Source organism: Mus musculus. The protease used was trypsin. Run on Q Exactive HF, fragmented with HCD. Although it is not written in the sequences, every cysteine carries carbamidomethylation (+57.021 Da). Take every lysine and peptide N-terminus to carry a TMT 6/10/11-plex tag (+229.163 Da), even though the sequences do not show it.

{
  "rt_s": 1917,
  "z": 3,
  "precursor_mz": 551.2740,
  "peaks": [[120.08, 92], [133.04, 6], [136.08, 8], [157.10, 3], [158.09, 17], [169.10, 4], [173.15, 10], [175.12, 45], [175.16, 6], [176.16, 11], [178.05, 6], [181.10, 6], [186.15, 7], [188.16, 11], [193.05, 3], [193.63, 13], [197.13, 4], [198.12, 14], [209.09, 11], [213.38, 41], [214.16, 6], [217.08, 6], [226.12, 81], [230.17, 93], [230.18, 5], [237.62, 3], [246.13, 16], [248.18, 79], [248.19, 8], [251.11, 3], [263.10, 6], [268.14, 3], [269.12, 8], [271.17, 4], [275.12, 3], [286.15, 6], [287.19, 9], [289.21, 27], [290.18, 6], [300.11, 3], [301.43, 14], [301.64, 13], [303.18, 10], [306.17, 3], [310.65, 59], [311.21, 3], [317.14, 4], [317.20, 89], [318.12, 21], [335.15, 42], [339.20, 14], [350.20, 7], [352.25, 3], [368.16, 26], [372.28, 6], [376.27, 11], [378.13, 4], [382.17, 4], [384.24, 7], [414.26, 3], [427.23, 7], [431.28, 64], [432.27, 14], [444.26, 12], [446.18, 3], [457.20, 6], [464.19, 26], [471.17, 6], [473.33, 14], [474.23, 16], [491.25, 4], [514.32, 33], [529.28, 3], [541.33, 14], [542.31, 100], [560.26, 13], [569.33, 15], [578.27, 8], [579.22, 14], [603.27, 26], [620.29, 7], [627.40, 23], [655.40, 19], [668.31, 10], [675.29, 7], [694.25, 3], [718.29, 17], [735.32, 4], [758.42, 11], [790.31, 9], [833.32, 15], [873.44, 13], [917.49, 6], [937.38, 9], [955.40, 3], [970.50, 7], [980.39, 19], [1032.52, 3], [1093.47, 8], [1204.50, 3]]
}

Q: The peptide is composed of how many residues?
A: It contains 11 residues.

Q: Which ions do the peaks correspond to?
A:
120.08: F immonium
133.04: C(cam) immonium
158.09: y_1-NH3
175.12: y_1
198.12: internal PQ-CO
226.12: internal PQ
230.17: cleaved tag
237.62: y_3-NH3 2+
246.13: y_3 2+
263.10: internal FD
268.14: internal ER-H2O
286.15: internal ER
289.21: a_1
301.64: y_4-H2O 2+
310.65: y_4 2+
317.14: y_2-H2O
317.20: b_1
318.12: y_2-NH3
335.15: y_2
339.20: internal PQI
368.16: y_5 2+
378.13: internal FDD
414.26: b_2
446.18: internal ERC
474.23: y_3-NH3
491.25: y_3
514.32: a_3
542.31: b_3
603.27: y_4-NH3
620.29: y_4
627.40: a_4
655.40: b_4
668.31: y_10 2+
718.29: y_5-NH3
735.32: y_5
833.32: y_6-NH3
917.49: b_6
980.39: y_7-NH3
1032.52: b_7
1093.47: y_8-NH3

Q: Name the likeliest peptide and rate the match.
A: SPQIFDDERCR
P(correct): 99%